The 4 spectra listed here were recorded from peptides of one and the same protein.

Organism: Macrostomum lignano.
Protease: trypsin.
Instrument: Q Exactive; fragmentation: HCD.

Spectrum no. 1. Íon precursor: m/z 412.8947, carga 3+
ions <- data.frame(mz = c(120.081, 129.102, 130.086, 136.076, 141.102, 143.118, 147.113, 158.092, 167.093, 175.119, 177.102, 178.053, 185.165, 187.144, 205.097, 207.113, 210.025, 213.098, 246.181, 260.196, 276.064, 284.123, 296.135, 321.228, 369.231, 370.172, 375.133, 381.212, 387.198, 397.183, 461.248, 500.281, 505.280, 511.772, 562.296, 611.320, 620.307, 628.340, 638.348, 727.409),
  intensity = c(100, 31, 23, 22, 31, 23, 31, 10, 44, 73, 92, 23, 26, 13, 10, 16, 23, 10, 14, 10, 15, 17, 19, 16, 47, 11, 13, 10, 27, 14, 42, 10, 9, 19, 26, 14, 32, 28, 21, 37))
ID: ITTH(cam)VQLPDR
Confidence in the match: 90%
Not ruled out: none close
Matched peaks: 158.092 -> y1-NH3 | 175.119 -> y1 | 187.144 -> a2 | 370.172 -> y3-NH3 | 387.198 -> y3 | 397.183 -> int TTH(cam) | 461.248 -> y7++ | 500.281 -> y4 | 511.772 -> y8++ | 562.296 -> y9++ | 611.320 -> y5-NH3 | 628.340 -> y5 | 727.409 -> y6

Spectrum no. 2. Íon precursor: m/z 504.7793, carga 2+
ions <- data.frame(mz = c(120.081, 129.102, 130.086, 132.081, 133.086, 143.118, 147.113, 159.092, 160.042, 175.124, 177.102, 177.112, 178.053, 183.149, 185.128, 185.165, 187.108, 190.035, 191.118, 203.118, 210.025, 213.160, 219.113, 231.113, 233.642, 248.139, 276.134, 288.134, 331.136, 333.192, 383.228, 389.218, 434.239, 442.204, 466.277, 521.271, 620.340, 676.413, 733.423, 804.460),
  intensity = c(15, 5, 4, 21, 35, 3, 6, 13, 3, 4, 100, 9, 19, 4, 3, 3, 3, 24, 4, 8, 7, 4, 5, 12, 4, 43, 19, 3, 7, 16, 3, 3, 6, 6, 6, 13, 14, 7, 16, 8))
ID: (cam)-FAIVSTWK
Confidence in the match: 85%
Not ruled out: none close
Matched peaks: 120.081 -> immonium F | 129.102 -> y1-H2O | 130.086 -> y1-NH3 | 147.113 -> y1 | 159.092 -> immonium W | 177.102 -> a1 | 185.128 -> int AI | 185.165 -> int IV-CO | 187.108 -> int VS | 213.160 -> int IV | 248.139 -> a2 | 276.134 -> b2 | 288.134 -> int TW | 333.192 -> y2 | 389.218 -> b3 | 434.239 -> y3 | 521.271 -> y4 | 620.340 -> y5 | 733.423 -> y6 | 804.460 -> y7

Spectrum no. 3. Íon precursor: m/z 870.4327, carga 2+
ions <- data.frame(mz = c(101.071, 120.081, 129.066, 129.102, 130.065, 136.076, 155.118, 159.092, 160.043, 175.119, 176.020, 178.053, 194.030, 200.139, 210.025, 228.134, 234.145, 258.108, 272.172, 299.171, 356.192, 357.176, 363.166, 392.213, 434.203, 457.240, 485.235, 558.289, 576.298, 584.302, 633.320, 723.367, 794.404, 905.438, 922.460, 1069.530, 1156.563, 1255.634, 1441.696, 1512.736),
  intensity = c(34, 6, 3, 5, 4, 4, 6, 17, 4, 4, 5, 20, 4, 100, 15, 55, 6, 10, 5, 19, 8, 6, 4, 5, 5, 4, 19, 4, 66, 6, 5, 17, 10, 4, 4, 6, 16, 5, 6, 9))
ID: (cam)-AVAGEVSFQAFPSSASK
Confidence in the match: 90%
Not ruled out: none close
Matched peaks: 101.071 -> a1 | 120.081 -> immonium F | 129.066 -> b1 | 129.102 -> y1-H2O | 200.139 -> a2 | 228.134 -> b2 | 234.145 -> y2 | 258.108 -> int AGE | 299.171 -> b3 | 356.192 -> b4 | 357.176 -> int VAGE | 363.166 -> int SFQ | 392.213 -> y4 | 434.203 -> int SFQA | 457.240 -> a5 | 485.235 -> b5 | 558.289 -> y6-H2O | 576.298 -> y6 | 584.302 -> b6 | 723.367 -> y7 | 794.404 -> y8 | 905.438 -> y9-NH3 | 922.460 -> y9 | 1069.530 -> y10 | 1156.563 -> y11 | 1255.634 -> y12 | 1441.696 -> y14 | 1512.736 -> y15

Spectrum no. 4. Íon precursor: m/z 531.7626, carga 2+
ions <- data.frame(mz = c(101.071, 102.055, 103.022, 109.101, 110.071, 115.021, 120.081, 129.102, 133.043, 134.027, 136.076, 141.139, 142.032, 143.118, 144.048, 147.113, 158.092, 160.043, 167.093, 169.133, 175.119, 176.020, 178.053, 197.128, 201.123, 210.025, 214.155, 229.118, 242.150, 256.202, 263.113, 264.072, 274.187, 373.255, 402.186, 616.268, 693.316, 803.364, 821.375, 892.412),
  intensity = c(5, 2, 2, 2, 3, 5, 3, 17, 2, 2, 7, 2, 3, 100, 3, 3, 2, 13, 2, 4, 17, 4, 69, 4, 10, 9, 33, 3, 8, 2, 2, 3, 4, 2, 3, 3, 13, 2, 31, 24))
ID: (cam)-LAQC(cam)C(cam)VVR
Confidence in the match: 85%
Not ruled out: none close
Matched peaks: 101.071 -> immonium Q | 133.043 -> immonium C(cam) | 143.118 -> a1 | 158.092 -> y1-NH3 | 175.119 -> y1 | 214.155 -> a2 | 242.150 -> b2 | 274.187 -> y2 | 373.255 -> y3 | 693.316 -> y5 | 821.375 -> y6 | 892.412 -> y7

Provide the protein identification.
VWFA domain-containing protein (BOX15_Mlig022224g1, A0A267GJ37).